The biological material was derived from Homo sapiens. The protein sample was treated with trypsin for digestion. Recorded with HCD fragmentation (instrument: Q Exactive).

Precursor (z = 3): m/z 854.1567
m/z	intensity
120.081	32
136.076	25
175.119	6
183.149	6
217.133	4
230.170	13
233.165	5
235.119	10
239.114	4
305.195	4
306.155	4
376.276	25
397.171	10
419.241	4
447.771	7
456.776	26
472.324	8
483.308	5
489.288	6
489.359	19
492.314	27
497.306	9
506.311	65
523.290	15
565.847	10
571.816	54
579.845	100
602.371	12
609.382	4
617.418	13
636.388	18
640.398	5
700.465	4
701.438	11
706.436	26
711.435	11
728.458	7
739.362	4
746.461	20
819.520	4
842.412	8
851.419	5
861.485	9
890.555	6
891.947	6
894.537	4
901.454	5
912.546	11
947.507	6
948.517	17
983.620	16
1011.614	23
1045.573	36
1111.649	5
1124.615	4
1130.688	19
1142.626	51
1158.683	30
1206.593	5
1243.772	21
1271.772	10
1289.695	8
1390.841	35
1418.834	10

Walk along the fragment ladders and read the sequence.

Precursor at m/z 854.1567 and 3+, hence neutral mass 2559.448 Da.

y series, read from the C-terminus, starting from water plus a proton (19.018):
y1 376.276: +357.258 = K(+229.16)
y2 489.359: +113.083 = L/I
y3 617.418: +128.059 = Q
y4 746.461: +129.043 = E
y5 861.485: +115.024 = D
y6 948.517: +87.032 = S
y7 1045.573: +97.056 = P
y8 1142.626: +97.053 = P
y9 1289.695: +147.069 = F
Difference between MH+ and the last y ion: 1270.76 = a stretch of undetermined residues

Start at 1.007 (a proton) and follow the b series from the N-terminus:
b ion 728.458: +727.451 = a stretch of undetermined residues
b ion 912.546: +184.088 = a gap that could be P + S
b ion 1011.614: +99.068 = V
b ion 1158.683: +147.069 = F
b ion 1271.772: +113.089 = L/I
b ion 1418.834: +147.062 = F

Sequence with mass gaps: <gap 727.451><gap 184.088>VFLFPPSDEQLK(tmt). Read L as L or I.

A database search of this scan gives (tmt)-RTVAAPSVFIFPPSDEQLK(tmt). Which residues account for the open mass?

(tmt)-RTVAA weighs 727.454, for the gap of 727.451.
PS weighs 184.085, for the gap of 184.088.
Total: 2559.447 Da calculated, 2559.448 Da from the precursor.

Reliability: 0.99
Peak assignments: 120.081 -> imm. F | 230.170 -> intact tag | 376.276 -> y1 | 397.171 -> int PPSD | 447.771 -> b7-H2O^2 | 456.776 -> b7^2 | 489.359 -> y2 | 497.306 -> b8-H2O^2 | 506.311 -> b8^2 | 523.290 -> y7^2 | 571.816 -> y8^2 | 579.845 -> b9^2 | 617.418 -> y3 | 636.388 -> b10^2 | 640.398 -> b4-NH3 | 700.465 -> a5 | 711.435 -> b5-NH3 | 728.458 -> b5 | 746.461 -> y4 | 861.485 -> y5 | 894.537 -> b7-H2O | 912.546 -> b7 | 948.517 -> y6 | 983.620 -> a8 | 1011.614 -> b8 | 1045.573 -> y7 | 1124.615 -> y8-H2O | 1130.688 -> a9 | 1142.626 -> y8 | 1158.683 -> b9 | 1243.772 -> a10 | 1271.772 -> b10 | 1289.695 -> y9 | 1390.841 -> a11 | 1418.834 -> b11